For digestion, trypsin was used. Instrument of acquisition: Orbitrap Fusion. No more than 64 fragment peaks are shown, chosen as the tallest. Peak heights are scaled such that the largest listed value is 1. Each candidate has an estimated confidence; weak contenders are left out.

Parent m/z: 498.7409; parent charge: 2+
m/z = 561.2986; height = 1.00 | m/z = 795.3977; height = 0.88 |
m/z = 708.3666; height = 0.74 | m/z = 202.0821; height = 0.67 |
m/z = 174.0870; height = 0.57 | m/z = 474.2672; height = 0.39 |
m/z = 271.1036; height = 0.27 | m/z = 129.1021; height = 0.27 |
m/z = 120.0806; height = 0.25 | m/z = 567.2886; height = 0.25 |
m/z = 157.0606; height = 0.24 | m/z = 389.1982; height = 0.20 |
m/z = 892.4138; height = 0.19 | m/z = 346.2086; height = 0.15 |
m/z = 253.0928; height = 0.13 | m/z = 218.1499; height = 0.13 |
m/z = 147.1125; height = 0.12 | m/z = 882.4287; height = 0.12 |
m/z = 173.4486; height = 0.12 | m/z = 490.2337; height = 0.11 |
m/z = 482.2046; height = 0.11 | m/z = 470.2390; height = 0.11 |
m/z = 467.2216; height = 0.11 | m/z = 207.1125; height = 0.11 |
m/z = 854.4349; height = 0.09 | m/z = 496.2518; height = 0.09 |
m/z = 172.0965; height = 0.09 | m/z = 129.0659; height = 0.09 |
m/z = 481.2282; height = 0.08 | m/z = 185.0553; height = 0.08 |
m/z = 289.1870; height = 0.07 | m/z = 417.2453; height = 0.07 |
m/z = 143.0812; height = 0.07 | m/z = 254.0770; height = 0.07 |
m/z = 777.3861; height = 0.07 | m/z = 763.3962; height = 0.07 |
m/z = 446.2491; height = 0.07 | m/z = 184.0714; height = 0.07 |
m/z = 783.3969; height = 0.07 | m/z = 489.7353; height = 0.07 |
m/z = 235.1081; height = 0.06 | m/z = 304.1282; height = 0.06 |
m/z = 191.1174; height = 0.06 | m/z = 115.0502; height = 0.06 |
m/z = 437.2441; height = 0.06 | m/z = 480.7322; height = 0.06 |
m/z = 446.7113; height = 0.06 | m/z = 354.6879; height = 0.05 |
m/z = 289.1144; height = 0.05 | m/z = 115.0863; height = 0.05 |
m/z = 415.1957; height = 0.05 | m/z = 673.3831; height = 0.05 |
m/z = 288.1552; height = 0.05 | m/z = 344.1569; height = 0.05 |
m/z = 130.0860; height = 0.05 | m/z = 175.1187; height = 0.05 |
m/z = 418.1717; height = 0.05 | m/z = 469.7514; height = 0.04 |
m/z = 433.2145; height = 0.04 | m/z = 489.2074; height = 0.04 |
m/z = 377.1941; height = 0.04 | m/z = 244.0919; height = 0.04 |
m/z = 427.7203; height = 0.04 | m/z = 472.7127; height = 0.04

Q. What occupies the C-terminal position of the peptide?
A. Lysine [K].

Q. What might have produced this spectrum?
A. NSSFSGAGAAK (prob. 0.99)

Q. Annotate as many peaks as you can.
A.
147.1125,y1
218.1499,y2
289.1870,y3
346.2086,y4
417.2453,y5
474.2672,y6
561.2986,y7
708.3666,y8
354.6879,y8++
795.3977,y9
882.4287,y10
202.0821,b2
289.1144,b3
129.1021,y1-H2O
130.0860,y1-NH3
777.3861,y9-H2O
389.1982,y9-H2O++
184.0714,b2-H2O
185.0553,b2-NH3
271.1036,b3-H2O
418.1717,b4-H2O
174.0870,a2
489.7353,precursor-H2O++
115.0863,internal-AA-CO
129.0659,internal-GA
143.0812,internal-AA
207.1125,internal-SF-CO
235.1081,internal-SF
120.0806,F immonium

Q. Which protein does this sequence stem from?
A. Uncharacterized protein YggE (ABID13_000759, A0ABV2FSW7, Enterocloster citroniae), residues 217 to 227 (shared; other genes: 1).